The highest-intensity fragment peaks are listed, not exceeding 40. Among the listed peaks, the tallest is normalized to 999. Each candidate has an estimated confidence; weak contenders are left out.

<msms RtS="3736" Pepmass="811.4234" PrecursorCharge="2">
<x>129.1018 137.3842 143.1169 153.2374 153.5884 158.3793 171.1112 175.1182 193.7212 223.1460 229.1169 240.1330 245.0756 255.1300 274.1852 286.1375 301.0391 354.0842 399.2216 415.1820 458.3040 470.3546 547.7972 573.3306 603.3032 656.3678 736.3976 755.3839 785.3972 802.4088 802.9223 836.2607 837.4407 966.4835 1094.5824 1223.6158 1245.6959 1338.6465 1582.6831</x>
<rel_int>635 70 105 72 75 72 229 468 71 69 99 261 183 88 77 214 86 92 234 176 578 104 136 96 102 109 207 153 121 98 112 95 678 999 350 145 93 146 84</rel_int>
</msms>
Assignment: LGLDEKETYDALVR - very strong, 99%
Precursor error: -2.3 ppm
Backbone bonds with an ion: 11 of 13
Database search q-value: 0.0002
Neutral mass: 1620.832 Da
Explained peaks: 143.1169 [a2] | 171.1112 [b2] | 175.1182 [y1] | 229.1169 [int LD] | 245.0756 [int DE] | 274.1852 [y2] | 286.1375 [int GLD] | 399.2216 [b4] | 415.1820 [int GLDE] | 458.3040 [y4] | 547.7972 [y9(2+)] | 573.3306 [y5] | 603.3032 [y10-18(2+)] | 656.3678 [b6] | 736.3976 [y6] | 785.3972 [b7] | 802.4088 [precursor-18(2+)] | 802.9223 [precursor-17(2+)] | 837.4407 [y7] | 966.4835 [y8] | 1094.5824 [y9] | 1223.6158 [y10] | 1338.6465 [y11]

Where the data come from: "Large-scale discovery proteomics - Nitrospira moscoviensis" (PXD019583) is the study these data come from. The sample is from Nitrospira moscoviensis. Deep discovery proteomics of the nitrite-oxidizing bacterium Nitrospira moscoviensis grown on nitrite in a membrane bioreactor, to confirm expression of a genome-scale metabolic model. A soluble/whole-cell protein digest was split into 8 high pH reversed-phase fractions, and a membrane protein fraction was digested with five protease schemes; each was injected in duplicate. Sample details: run type: fraction series; strain: M-1; genome: NZ_CP011801.1; material: cells; medium: NOB mineral salts medium with nitrite; setting: membrane bioreactor, steady state; extract: soluble protein fraction, high pH reversed-phase fractionated; fraction: high pH fraction 3. The protease here was trypsin. What were the spectra measured on? Q Exactive.